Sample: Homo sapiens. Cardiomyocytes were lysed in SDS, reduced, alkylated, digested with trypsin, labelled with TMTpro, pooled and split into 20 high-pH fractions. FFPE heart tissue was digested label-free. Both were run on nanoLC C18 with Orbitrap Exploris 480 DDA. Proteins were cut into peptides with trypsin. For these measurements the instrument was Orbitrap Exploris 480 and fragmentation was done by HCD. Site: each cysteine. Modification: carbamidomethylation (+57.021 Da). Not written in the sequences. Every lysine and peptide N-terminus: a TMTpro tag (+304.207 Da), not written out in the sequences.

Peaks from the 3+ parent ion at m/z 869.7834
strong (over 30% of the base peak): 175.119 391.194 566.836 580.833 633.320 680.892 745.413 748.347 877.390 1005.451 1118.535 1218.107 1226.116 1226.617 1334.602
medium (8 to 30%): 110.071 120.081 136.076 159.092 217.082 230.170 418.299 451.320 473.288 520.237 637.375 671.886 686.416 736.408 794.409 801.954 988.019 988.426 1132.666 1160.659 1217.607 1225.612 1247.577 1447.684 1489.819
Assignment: IRELESQISELQEDLESER
Assignment confidence: 99%
Also possible: none found
Modifications: only the fixed ones
Chemical formula: C103[13C]7H184N28[15N]2O42
Theoretical neutral mass: 2606.3360 Da
Cleavages seen: 13 of 18
Source protein: Myosin-9 (MYH9, P35579)
Location: 1106-1124
Order taken from the database: R2-E5, S6-Q7, S17-E18
Fragment annotation: 175.119 (y(1)+), 217.082 (ES internal), 391.194 (y(3)+), 418.299 (b(1)+), 473.288 (b(5)++), 520.237 (y(4)+), 580.833 (b(7)++), 633.320 (y(5)+), 637.375 (b(8)++), 671.886 (b(9)-H2O++), 680.892 (b(9)++), 686.416 (b(3)-NH3+), 736.408 (b(10)-H2O++), 745.413 (b(10)++), 748.347 (y(6)+), 801.954 (b(11)++), 877.390 (y(7)+), 988.019 (b(14)++), 988.426 (y(8)-NH3+), 1005.451 (y(8)+), 1118.535 (y(9)+), 1132.666 (a(7)+), 1160.659 (b(7)+), 1247.577 (y(10)+), 1334.602 (y(11)+), 1447.684 (y(12)+), 1489.819 (b(10)+)